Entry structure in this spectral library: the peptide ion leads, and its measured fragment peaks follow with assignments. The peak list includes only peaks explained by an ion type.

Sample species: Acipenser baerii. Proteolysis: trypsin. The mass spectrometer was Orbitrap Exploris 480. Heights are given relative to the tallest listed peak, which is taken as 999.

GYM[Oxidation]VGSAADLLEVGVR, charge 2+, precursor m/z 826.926
104.053	102	M immonium
136.076	128	Y immonium
193.097	74	a2+
331.209	55	y3+
368.128	268	b3+
430.278	77	y4+
672.400	78	y6+
785.487	215	y7+
900.516	190	y8+
971.556	306	y9+
1042.591	284	y10+
1129.628	294	y11+
1168.637	135	y12-H2O+
1186.642	999	y12+
1285.715	454	y13+
Conf.: fairly confident, 90%

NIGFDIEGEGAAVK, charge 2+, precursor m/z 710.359
200.138	999	a2+
211.108	40	b2-NH3+
228.136	445	b2+
246.181	33	y2+
285.155	112	b3+
317.218	47	y3+
320.126	70	int(GFD)
433.211	36	int(IGFD)
445.276	114	y5+
631.343	227	y7+
760.387	271	y8+
873.466	195	y9+
988.497	262	y10+
1135.565	140	y11+
1192.584	749	y12+
Conf.: confident, 99%

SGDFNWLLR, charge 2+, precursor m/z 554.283
117.066	273	a2+
120.081	537	F immonium
145.061	438	b2+
159.091	74	W immonium
173.056	22	int(GD)
175.119	473	y1+
199.180	19	int(LL-CO)
227.176	25	int(LL)
242.077	44	b3-H2O+
260.088	626	b3+
262.121	85	int(FN)
271.177	71	y2-NH3+
288.203	375	y2+
301.129	49	int(NW)
342.695	16	y5-NH3++
377.146	34	int(DFN)
384.262	41	y3-NH3+
389.146	36	b4-H2O+
401.285	488	y3+
414.216	36	int(NWL)
448.196	28	int(FNW)
504.174	89	b5-NH3+
570.343	43	y4-NH3+
587.367	748	y4+
684.384	146	y5-NH3+
690.255	43	b6-NH3+
701.410	999	y5+
707.280	26	b6+
831.450	33	y6-NH3+
848.479	639	y6+
946.484	35	y7-NH3+
963.505	380	y7+
1003.504	48	y8-NH3+
1020.528	198	y8+
Conf.: confident, 99%

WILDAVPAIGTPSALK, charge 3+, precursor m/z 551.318
141.102	352	int(PA-CO)
159.090	257	W immonium
169.097	505	int(PA)
229.118	116	int(LD)
242.150	39	int(AIG)
260.197	81	y2+
272.176	481	a2+
286.139	103	int(DAV)
328.194	32	y7-H2O++
331.235	59	y3+
339.201	40	int(AVPA)
384.735	43	y8-H2O++
399.227	121	int(LDAV)
413.239	124	int(ILDA)
418.267	48	y4+
440.250	51	int(PAIGT)
468.778	110	y10-H2O++
477.786	262	y10++
497.309	42	y5-H2O+
515.319	690	y5+
528.283	106	b4+
571.323	132	a5+
599.317	248	b5+
616.367	155	y6+
655.378	245	y7-H2O+
673.388	999	y7+
698.387	353	b6+
768.463	171	y8-H2O+
786.472	616	y8+
857.509	430	y9+
936.548	194	y10-H2O+
954.564	461	y10+
Conf.: confident, 99%